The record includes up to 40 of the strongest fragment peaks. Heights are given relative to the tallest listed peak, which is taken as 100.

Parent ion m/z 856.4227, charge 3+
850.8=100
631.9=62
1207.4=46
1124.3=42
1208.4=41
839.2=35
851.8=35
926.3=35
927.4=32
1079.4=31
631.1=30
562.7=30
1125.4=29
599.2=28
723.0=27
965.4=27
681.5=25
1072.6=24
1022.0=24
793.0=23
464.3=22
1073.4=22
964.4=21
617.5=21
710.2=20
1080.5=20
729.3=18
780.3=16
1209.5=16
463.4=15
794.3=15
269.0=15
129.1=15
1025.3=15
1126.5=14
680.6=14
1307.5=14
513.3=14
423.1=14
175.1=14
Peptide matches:
1) ERHPGSFDVVHVKDANGNNFATR (high)
Molecular formula: C110H167N37O35
Precursor error: +1.5 ppm
Cleavages seen: 9 of 22
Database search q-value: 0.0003
Measured neutral mass: 2566.246 Da
Matched peaks: 175.1 y1, 269.0 b2-NH3, 423.1 b3, 513.3 b9 2+, 562.7 b10 2+, 631.1 b11 2+, 680.6 b12 2+, 926.3 b8, 964.4 y9, 1025.3 b9, 1079.4 y10, 1080.5 y10 M+1, 1124.3 b10, 1125.4 b10 M+1, 1207.4 y11, 1208.4 y11 M+1

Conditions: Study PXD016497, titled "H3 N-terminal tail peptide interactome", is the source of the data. The sample derives from Xenopus laevis. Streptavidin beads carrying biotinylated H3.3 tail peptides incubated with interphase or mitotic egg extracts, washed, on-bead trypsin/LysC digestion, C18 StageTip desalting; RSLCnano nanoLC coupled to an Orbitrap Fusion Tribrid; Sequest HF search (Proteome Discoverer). Sample details: material: egg extract; extract: biotinylated H3.3 N-terminal tail peptide pull-down, streptavidin beads. The peptides result from digestion with trypsin. Ion dissociation was performed by HCD. Fragment tolerance: 0.5 m/z.